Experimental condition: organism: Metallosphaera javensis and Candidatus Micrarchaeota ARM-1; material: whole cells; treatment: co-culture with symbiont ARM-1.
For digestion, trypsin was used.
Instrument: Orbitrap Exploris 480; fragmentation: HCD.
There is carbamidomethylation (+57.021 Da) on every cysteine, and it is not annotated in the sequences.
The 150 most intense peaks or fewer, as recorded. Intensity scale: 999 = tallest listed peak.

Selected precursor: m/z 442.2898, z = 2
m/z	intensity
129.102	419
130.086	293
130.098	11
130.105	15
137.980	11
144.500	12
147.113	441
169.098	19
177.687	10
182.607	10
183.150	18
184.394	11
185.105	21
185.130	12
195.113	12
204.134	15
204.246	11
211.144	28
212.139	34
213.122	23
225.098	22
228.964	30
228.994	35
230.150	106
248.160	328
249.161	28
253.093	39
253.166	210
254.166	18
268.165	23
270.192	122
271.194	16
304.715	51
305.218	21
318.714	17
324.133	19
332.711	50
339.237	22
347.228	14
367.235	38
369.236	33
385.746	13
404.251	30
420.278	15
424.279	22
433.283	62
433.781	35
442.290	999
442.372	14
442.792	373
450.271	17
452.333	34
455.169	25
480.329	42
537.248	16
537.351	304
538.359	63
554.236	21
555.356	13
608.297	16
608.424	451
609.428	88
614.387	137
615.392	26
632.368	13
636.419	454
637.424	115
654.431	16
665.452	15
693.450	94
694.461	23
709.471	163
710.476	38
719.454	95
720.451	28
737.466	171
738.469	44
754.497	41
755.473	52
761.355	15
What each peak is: 147.113 = y1+; 248.160 = y2+; 347.228 = y3+; 404.251 = y4+; 614.387 = y6+; 385.746 = y7++; 270.192 = b2+; 480.329 = b4+; 537.351 = b5+; 636.419 = b6+; 318.714 = b6++; 737.466 = b7+; 369.236 = b7++; 129.102 = y1-H2O+; 130.086 = y1-NH3+; 230.150 = y2-H2O+; 253.166 = b2-NH3+; 719.454 = b7-H2O+; 452.333 = a4+; 608.424 = a6+; 709.471 = a7+; 433.283 = precursor-H2O++; 442.290 = precursor++; 183.150 = int. PI-CO; 211.144 = int. PI; 268.165 = int. PIG; 367.235 = int. PIGV; 130.105 = y1-H2O+ M+1; 249.161 = y2+ M+1; 271.194 = b2+ M+1; 433.781 = precursor-H2O++ M+1; 442.792 = precursor++ M+1; 538.359 = b5+ M+1; 609.428 = a6+ M+1; 615.392 = y6+ M+1; 637.424 = b6+ M+1; 710.476 = a7+ M+1; 720.451 = b7-H2O+ M+1; 738.469 = b7+ M+1
What it could be: {"LRPIGVTK": "very strong, 99%"}
Modified residues: none; Monoisotopic mass: 882.5651 Da; Share of listed intensity explained: 86%; Cleavages seen: 6 of 7; Observed mass: 882.565 Da; Residues the ladder does not order: P3-I4